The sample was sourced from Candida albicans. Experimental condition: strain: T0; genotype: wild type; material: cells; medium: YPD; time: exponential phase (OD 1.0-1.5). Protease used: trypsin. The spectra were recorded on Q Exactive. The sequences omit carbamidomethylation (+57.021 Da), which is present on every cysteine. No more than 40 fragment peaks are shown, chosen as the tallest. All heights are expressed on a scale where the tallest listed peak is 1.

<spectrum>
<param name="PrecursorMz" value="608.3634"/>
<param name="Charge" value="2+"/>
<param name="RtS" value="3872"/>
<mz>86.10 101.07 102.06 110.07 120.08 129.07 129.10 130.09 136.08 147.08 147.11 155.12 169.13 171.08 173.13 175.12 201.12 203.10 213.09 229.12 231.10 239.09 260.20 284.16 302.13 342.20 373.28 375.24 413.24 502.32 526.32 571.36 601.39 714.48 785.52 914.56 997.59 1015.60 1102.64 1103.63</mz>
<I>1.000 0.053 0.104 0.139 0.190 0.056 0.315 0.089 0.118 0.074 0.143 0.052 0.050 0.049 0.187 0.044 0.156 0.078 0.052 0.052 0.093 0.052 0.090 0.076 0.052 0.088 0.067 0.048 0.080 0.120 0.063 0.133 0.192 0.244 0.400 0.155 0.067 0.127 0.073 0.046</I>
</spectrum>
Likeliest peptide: LSTEALVEIIK
P(correct): 0.99
PTMs: none | Explained intensity: 78% | Bond coverage: 10 of 10 | Neutral mass: 1214.712 Da | Order not fixed by the main ion series: none
Peak labels: 147.11 is y1 +K | 260.20 is y2 +I | 373.28 is y3 +I | 502.32 is y4 +E | 601.39 is y5 +V | 714.48 is y6 +L | 785.52 is y7 +A | 914.56 is y8 +E | 1015.60 is y9 +T | 1102.64 is y10 +S | 201.12 is b2 +LS | 129.10 is y1-H2O | 130.09 is y1-NH3 | 997.59 is y9-H2O | 284.16 is b3-H2O | 173.13 is a2 | 203.10 is int(TE-CO) | 213.09 is int(TE-H2O) | 229.12 is int(VE) | 231.10 is int(TE) | 302.13 is int(TEA) | 342.20 is int(LVE) | 413.24 is int(EALV) | 86.10 is imm. L/I | 102.06 is imm. E